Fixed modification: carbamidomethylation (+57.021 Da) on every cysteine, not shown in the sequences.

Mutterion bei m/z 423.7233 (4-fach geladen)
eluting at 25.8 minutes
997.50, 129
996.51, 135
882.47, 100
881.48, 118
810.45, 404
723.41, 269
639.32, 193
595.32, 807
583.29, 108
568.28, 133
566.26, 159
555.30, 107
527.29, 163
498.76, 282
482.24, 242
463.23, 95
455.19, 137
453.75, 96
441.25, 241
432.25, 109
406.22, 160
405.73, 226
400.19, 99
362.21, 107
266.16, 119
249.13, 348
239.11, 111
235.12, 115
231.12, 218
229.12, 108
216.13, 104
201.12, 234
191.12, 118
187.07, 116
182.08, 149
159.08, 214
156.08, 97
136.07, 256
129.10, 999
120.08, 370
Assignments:
mz,ion
182.08,y1 +Y
482.24,y4 +RSG
595.32,y5 +I
723.41,y6 +K
362.21,y6^2
810.45,y7 +S
405.73,y7^2
881.48,y8 +A
441.25,y8^2
996.51,y9 +D
498.76,y9^2
555.30,y10^2 +L
266.16,b2 +KH
583.29,b5 +TTD
249.13,b2-17
566.26,b5-17
159.08,AS internal
187.07,DA internal
201.12,DL-28 internal
216.13,SK internal
229.12,DL internal
239.11,HT internal
455.19,HTTD internal
136.07,immonium Y
Top hit: KHTTDLDASKIRSGY 99%
PTMs: none | Elemental formula: C72H118N22O25 | Theoretical neutral mass: 1690.8638 Da | Precursor mass error: +0.1 ppm | Explained intensity: 62% | Protein's organism: Homo sapiens | Neutral mass: 1690.864 Da | Cleavage: one end was not made by the enzyme

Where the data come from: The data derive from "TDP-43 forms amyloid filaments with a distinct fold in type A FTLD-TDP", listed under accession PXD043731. The sample analysed here came from Homo sapiens. Protease used: chymotrypsin. Note that the data were acquired on Orbitrap Eclipse with HCD fragmentation.